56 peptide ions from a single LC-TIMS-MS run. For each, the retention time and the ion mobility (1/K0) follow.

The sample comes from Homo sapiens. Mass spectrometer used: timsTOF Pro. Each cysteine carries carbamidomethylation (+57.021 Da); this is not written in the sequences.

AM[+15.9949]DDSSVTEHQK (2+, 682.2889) RT 4.0 min; 1/K0 = 0.957
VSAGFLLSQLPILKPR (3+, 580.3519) RT 90.2 min; 1/K0 = 0.854
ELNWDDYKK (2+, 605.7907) RT 36.4 min; 1/K0 = 0.915
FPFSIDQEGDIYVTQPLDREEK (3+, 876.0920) RT 78.8 min; 1/K0 = 1.089
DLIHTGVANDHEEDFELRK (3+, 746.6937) RT 48.2 min; 1/K0 = 0.932
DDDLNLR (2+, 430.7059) RT 32.9 min; 1/K0 = 0.802
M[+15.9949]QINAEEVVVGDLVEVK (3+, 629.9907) RT 67.7 min; 1/K0 = 0.943
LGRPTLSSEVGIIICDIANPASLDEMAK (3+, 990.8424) RT 103.5 min; 1/K0 = 1.010
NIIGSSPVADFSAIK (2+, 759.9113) RT 71.7 min; 1/K0 = 1.032
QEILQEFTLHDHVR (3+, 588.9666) RT 53.0 min; 1/K0 = 0.851
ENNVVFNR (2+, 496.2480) RT 28.7 min; 1/K0 = 0.848
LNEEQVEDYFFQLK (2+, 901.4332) RT 87.9 min; 1/K0 = 1.113
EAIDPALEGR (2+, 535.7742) RT 38.2 min; 1/K0 = 0.860
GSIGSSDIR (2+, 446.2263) RT 22.1 min; 1/K0 = 0.801
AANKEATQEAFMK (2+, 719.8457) RT 24.2 min; 1/K0 = 1.009
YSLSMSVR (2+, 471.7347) RT 43.2 min; 1/K0 = 0.812
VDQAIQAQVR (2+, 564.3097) RT 28.9 min; 1/K0 = 0.880
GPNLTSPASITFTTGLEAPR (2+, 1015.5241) RT 75.3 min; 1/K0 = 1.255
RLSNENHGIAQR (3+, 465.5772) RT 4.4 min; 1/K0 = 0.792
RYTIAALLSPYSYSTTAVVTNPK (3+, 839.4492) RT 79.9 min; 1/K0 = 1.095
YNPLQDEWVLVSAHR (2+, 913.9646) RT 73.5 min; 1/K0 = 1.152
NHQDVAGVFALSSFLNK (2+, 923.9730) RT 80.6 min; 1/K0 = 1.136
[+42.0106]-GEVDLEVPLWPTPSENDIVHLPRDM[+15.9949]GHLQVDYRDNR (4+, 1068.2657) RT 86.1 min; 1/K0 = 1.226
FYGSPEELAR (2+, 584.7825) RT 44.7 min; 1/K0 = 0.902
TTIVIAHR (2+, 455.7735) RT 22.4 min; 1/K0 = 0.827
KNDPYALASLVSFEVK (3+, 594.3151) RT 79.1 min; 1/K0 = 0.917
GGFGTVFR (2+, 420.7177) RT 44.9 min; 1/K0 = 0.777
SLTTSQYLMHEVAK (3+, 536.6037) RT 47.6 min; 1/K0 = 0.834
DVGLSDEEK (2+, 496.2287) RT 27.0 min; 1/K0 = 0.829
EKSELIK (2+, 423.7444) RT 3.6 min; 1/K0 = 0.806
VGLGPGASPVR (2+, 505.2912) RT 36.4 min; 1/K0 = 0.844
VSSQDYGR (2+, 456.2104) RT 11.3 min; 1/K0 = 0.800
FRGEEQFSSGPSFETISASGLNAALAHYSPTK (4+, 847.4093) RT 77.9 min; 1/K0 = 1.035
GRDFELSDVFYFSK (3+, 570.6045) RT 78.8 min; 1/K0 = 0.855
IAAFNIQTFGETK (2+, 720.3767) RT 66.3 min; 1/K0 = 1.007
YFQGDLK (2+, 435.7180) RT 31.0 min; 1/K0 = 0.805
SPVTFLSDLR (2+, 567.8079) RT 69.2 min; 1/K0 = 0.912
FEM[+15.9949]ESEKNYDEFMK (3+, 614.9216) RT 43.6 min; 1/K0 = 0.885
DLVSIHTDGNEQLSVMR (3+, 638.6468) RT 60.3 min; 1/K0 = 0.850
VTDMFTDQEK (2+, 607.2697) RT 37.1 min; 1/K0 = 0.936
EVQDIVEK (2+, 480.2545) RT 27.0 min; 1/K0 = 0.846
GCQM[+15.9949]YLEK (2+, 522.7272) RT 21.4 min; 1/K0 = 0.865
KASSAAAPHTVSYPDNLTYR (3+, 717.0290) RT 37.8 min; 1/K0 = 0.911
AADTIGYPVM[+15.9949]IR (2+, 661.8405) RT 53.8 min; 1/K0 = 0.980
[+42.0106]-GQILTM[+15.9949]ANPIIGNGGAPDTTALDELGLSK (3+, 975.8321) RT 79.9 min; 1/K0 = 1.037
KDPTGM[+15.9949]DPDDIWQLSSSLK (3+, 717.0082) RT 69.6 min; 1/K0 = 0.905
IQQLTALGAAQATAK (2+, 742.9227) RT 47.6 min; 1/K0 = 1.071
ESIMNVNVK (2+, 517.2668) RT 41.9 min; 1/K0 = 0.851
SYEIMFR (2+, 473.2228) RT 51.2 min; 1/K0 = 0.809
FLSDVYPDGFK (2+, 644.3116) RT 64.0 min; 1/K0 = 0.940
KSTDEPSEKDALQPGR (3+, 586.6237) RT 21.5 min; 1/K0 = 0.872
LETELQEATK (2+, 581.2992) RT 33.5 min; 1/K0 = 0.885
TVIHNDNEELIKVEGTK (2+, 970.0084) RT 109.9 min; 1/K0 = 1.219
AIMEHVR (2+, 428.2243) RT 17.2 min; 1/K0 = 0.799
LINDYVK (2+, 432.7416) RT 35.5 min; 1/K0 = 0.805
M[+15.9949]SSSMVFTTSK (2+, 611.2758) RT 33.5 min; 1/K0 = 0.901